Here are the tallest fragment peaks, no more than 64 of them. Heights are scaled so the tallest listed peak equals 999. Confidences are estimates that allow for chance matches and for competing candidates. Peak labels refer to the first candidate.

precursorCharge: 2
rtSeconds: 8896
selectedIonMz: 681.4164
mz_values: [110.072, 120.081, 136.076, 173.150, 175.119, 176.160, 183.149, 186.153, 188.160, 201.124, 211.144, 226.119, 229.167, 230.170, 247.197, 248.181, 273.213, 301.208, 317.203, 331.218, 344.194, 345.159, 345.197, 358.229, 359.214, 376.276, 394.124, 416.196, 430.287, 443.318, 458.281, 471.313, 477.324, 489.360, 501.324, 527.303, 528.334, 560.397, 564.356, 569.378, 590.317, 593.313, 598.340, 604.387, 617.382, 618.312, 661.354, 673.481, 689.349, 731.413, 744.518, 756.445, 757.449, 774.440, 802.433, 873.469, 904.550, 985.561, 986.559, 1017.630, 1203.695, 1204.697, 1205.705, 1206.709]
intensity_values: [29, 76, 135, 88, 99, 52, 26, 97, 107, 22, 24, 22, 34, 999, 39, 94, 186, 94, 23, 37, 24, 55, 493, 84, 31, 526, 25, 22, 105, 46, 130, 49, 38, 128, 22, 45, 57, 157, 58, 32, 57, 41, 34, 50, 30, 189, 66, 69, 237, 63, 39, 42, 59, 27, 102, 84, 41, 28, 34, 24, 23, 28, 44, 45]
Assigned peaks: 376.28 = y1, 489.36 = y2, 560.40 = y3, 673.48 = y4, 744.52 = y5, 904.55 = y6, 1017.63 = y7, 345.20 = b1, 458.28 = b2, 618.31 = b3, 689.35 = b4, 802.43 = b5, 873.47 = b6, 986.56 = b7, 317.20 = a1, 430.29 = a2, 590.32 = a3, 661.35 = a4, 774.44 = a5, 345.16 = internal IC[+57.0215]A, 416.20 = internal C[+57.0215]AIA, 230.17 = whole tag
Match: [+229.1629]-DIC[+57.0215]AIALK[+229.1629]
Certainty: almost certain, 99%
Mods: a TMT 6/10/11-plex tag on the N-terminus, carbamidomethylation on C3 and a TMT 6/10/11-plex tag on K8
Formula: C55[13C]8H110N12[15N]2O16S
Calculated monoisotopic mass: 1360.8154 Da
Cleavages seen: 7 of 7
Precursor neutral mass: 1360.818 Da
Order taken from the database: none

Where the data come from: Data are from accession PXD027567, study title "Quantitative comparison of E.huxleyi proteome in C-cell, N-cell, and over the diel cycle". Sample: Emiliania huxleyi. enzyme=trypsin. Fragment spectra were generated by HCD and measured on Q Exactive HF.